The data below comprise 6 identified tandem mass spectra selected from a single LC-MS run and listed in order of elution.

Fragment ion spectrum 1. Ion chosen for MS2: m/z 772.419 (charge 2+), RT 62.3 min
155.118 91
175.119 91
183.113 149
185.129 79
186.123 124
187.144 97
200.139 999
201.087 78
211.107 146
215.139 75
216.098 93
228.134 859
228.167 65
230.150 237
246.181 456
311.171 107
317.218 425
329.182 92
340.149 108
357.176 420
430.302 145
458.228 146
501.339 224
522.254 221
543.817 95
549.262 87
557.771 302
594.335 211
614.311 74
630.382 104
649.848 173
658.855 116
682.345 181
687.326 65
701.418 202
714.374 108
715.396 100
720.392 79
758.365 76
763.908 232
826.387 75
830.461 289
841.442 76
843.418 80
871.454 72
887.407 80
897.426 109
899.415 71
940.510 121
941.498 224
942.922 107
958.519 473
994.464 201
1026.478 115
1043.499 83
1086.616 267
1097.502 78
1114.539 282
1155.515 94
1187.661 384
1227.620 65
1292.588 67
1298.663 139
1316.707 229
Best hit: NLETKQEAEALAVK [0.99]
Matched peaks: 185.129 (int AL), 200.139 (a2), 201.087 (int EA), 211.107 (b2-NH3), 228.134 (b2), 230.150 (int TK), 246.181 (y2), 317.218 (y3), 329.182 (a3), 340.149 (b3-NH3), 357.176 (b3), 430.302 (y4), 458.228 (b4), 501.339 (y5), 522.254 (b9^2+), 549.262 (b10-NH3^2+), 557.771 (b10^2+), 594.335 (y11^2+), 614.311 (b11^2+), 630.382 (y6), 649.848 (y12-H2O^2+), 658.855 (y12^2+), 701.418 (y7), 714.374 (b6), 715.396 (y13^2+), 763.908 (p-NH3^2+), 826.387 (b7-NH3), 830.461 (y8), 843.418 (b7), 897.426 (b8-NH3), 940.510 (y9-H2O), 941.498 (y9-NH3), 958.519 (y9), 1026.478 (b9-NH3), 1043.499 (b9), 1086.616 (y10), 1097.502 (b10-NH3), 1114.539 (b10), 1187.661 (y11), 1227.620 (b11), 1298.663 (b12), 1316.707 (y12)

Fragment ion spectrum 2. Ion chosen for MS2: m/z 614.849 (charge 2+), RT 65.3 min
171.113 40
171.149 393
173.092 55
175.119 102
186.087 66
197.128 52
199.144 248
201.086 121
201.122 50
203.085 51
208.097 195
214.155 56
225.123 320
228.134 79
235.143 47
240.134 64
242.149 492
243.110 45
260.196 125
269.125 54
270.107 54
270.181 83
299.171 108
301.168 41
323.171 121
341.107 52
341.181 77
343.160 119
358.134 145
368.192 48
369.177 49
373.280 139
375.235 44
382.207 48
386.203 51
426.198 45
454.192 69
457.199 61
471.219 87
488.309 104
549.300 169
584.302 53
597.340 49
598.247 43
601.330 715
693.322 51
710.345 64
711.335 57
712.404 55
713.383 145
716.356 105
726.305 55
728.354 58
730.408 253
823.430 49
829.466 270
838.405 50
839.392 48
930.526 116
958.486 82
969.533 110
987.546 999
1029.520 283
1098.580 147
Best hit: LQGTVQNDLIK [0.99]
Matched peaks: 186.087 (int QG), 201.122 (int TV), 214.155 (a2), 225.123 (b2-NH3), 228.134 (int VQ), 242.149 (b2), 243.110 (int QN), 260.196 (y2), 299.171 (b3), 343.160 (int NDL), 358.134 (int QND), 373.280 (y3), 382.207 (b4-H2O), 386.203 (int QGTV), 471.219 (int QNDL), 488.309 (y4), 549.300 (y10-H2O^2+), 712.404 (y6-H2O), 713.383 (y6-NH3), 730.408 (y6), 838.405 (b8-H2O), 839.392 (b8-NH3), 930.526 (y8), 969.533 (y9-H2O), 987.546 (y9), 1098.580 (y10-NH3)

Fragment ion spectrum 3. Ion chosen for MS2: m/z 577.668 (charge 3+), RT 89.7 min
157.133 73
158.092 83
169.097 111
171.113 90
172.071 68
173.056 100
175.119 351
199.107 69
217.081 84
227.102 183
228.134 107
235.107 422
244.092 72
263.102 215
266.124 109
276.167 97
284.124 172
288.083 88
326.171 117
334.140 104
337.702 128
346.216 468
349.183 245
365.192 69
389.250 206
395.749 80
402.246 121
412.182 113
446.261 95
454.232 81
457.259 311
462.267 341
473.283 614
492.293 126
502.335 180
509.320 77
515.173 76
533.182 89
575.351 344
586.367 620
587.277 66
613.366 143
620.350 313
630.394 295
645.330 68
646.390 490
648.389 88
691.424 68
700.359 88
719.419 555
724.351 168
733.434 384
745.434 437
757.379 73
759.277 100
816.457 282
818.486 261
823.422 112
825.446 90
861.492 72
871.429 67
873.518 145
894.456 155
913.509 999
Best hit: AGLIHQVVPADQLLTR [0.99]
Matched peaks: 158.092 (y1-NH3), 175.119 (y1), 276.167 (y2), 284.124 (int PAD), 365.192 (int HQV), 389.250 (y3), 412.182 (int PADQ), 457.259 (y8^2+), 492.293 (b5), 502.335 (y4), 613.366 (y5-NH3), 620.350 (b6), 630.394 (y5), 691.424 (a7), 719.419 (b7), 816.457 (y7), 818.486 (b8), 913.509 (y8)
Another precursor seems to contribute: DGDTGSPEVQVAILSSR, charge 3, m/z 577.62; its peaks: 173.056 (b2), 288.083 (b3), 349.183 (y3), 462.267 (y4), 533.182 (b6), 575.351 (y5), 646.390 (y6), 759.277 (b8), 873.518 (y8)

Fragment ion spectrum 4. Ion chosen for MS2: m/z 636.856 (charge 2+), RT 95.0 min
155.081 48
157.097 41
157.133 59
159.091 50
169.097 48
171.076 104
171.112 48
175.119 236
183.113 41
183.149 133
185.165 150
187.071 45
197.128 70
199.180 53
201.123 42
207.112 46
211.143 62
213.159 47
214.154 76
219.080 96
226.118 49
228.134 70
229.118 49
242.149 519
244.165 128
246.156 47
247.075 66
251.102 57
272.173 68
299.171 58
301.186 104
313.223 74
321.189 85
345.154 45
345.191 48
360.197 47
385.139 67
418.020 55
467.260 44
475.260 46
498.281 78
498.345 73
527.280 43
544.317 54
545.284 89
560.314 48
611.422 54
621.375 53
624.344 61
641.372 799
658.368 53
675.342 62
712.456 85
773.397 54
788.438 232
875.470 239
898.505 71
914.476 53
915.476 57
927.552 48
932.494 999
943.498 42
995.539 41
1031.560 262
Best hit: AGIVGSFPALNAR [0.99]
Matched peaks: 157.097 (int VG), 169.097 (int PA), 171.112 (int GI), 175.119 (y1), 185.165 (int IV-CO), 213.159 (int IV), 214.154 (a3), 228.134 (int LN), 242.149 (b3), 246.156 (y2), 299.171 (int ALN), 321.189 (y6^2+), 360.197 (y3), 467.260 (b6-H2O), 544.317 (y5), 624.344 (y6-NH3), 641.372 (y6), 788.438 (y7), 875.470 (y8), 914.476 (y9-H2O), 915.476 (y9-NH3), 932.494 (y9), 1031.560 (y10)

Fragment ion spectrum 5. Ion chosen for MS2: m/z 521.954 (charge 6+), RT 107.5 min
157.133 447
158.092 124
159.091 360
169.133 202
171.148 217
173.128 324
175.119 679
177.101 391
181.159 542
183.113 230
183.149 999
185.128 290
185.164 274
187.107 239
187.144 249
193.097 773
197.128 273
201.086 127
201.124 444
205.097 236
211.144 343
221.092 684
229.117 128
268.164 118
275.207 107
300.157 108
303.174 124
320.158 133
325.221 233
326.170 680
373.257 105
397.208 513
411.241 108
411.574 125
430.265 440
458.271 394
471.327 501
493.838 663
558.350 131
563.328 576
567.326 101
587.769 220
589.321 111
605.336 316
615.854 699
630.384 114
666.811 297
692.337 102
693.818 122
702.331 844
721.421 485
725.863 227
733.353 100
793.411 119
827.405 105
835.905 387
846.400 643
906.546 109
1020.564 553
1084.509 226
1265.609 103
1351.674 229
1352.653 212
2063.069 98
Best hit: GYVSADKNRPEDAPIGLIPIDAIYSPVKK [0.90]
Matched peaks: 193.097 (a2), 221.092 (b2), 268.164 (int PIG), 275.207 (y2), 320.158 (b3), 325.221 (int PVK), 326.170 (int PID), 397.208 (int DAPI), 471.327 (y4), 558.350 (y5), 567.326 (y10^2+), 615.854 (y11^2+), 666.811 (b12^2+), 693.818 (b13-NH3^2+), 702.331 (b13^2+), 721.421 (y6), 827.405 (b16-NH3^2+), 835.905 (b16^2+), 1020.564 (y9)

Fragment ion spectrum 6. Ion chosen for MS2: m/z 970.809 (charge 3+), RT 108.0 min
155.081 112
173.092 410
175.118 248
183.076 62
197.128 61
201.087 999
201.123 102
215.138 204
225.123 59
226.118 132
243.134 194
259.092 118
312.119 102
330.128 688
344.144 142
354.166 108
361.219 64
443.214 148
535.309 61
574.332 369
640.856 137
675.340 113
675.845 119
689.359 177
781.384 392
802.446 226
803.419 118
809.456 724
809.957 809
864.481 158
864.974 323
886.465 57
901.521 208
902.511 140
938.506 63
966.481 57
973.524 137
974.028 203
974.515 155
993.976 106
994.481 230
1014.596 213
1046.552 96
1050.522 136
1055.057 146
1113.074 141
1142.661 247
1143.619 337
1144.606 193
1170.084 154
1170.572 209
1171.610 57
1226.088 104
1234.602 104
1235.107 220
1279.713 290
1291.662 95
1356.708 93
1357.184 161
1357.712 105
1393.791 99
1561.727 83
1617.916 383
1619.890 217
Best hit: AEELEDDYAEQPGALHQLVLDNVSVR [0.99]
Matched peaks: 155.081 (int PG), 173.092 (a2), 175.118 (y1), 183.076 (b2-H2O), 201.087 (b2), 215.138 (int EL-CO), 225.123 (int EL-H2O), 226.118 (int QP), 243.134 (int EL), 259.092 (int EE), 312.119 (b3-H2O), 330.128 (b3), 361.219 (y3), 443.214 (b4), 574.332 (y5), 689.359 (y6), 802.446 (y7), 809.456 (y15^2+), 809.957 (y15^2+ 13C), 864.481 (y16-H2O^2+), 864.974 (y16-NH3^2+), 901.521 (y8), 973.524 (y18^2+), 974.028 (y18^2+ 13C), 1014.596 (y9), 1046.552 (y19-NH3^2+), 1055.057 (y19^2+), 1142.661 (y10), 1170.084 (y21^2+), 1234.602 (y22^2+), 1235.107 (y22^2+ 13C), 1279.713 (y11), 1617.916 (y15)

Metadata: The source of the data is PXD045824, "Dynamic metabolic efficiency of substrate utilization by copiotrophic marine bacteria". The study's record names Alteromonas macleodii and Ruegeria pomeroyi DSS-3. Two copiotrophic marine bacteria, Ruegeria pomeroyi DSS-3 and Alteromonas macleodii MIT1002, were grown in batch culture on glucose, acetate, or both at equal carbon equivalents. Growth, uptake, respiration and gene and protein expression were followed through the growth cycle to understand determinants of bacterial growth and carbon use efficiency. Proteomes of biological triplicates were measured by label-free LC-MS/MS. Sample conditions: strain: DSS-3; material: cells; medium: acetate. Protein cleavage by trypsin. Note that the instrument was Orbitrap Fusion.